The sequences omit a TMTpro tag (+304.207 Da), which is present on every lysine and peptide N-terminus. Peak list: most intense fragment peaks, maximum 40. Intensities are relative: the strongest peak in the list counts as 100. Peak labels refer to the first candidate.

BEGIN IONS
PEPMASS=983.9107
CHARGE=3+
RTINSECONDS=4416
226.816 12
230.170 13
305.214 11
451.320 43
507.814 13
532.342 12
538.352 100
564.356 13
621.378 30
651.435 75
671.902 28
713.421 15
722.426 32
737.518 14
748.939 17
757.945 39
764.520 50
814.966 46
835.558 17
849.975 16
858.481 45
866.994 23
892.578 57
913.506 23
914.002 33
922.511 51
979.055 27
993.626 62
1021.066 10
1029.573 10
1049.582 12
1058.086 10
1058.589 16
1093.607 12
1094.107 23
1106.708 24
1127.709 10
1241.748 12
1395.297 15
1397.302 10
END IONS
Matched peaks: 451.320 (y1) | 538.352 (y2) | 651.435 (y3) | 764.520 (y4) | 835.558 (y5) | 892.578 (y6) | 993.626 (y7) | 1106.708 (y8) | 737.518 (b1) | 507.814 (b3++) | 1127.709 (b4) | 564.356 (b4++) | 1241.748 (b5) | 621.378 (b5++) | 671.902 (b6++) | 722.426 (b7++) | 757.945 (b8++) | 814.966 (b9++) | 858.481 (b10++) | 922.511 (b11++) | 979.055 (b12++) | 1029.573 (b13++) | 1058.086 (b14++) | 1093.607 (b15++) | 713.421 (b7-H2O++) | 748.939 (b8-H2O++) | 849.975 (b10-NH3++) | 913.506 (b11-H2O++) | 914.002 (b11-NH3++) | 1021.066 (b13-NH3++) | 1049.582 (b14-NH3++) | 305.214 (tag ion) | 1058.589 (b14++ iso1) | 1094.107 (b15++ iso1)
Ranked matches:
1. KYNLNTTANSQLTGALLSK, 0.99
Elemental formula: C112[13C]21H224N28[15N]6O39; Share of listed intensity explained: 92%; Bond coverage: 17 of 18; Protein: Uncharacterized protein (Bd2726, Q6MJP4); Position in protein: 380-398; Organism: Bdellovibrio bacteriovorus; Measured neutral mass: 2948.710 Da; Order not fixed by the main ion series: Y2-N3

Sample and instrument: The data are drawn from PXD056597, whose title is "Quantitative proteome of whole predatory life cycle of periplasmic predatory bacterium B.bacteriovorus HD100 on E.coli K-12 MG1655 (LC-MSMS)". Biological source: Bdellovibrio bacteriovorus HD100. The sample: strain: HD100 and K-12 MG1655; material: cell pellet; genotype: wild type; medium: Ca/HEPES buffer. Digested with trypsin. The instrument was Orbitrap Fusion Lumos.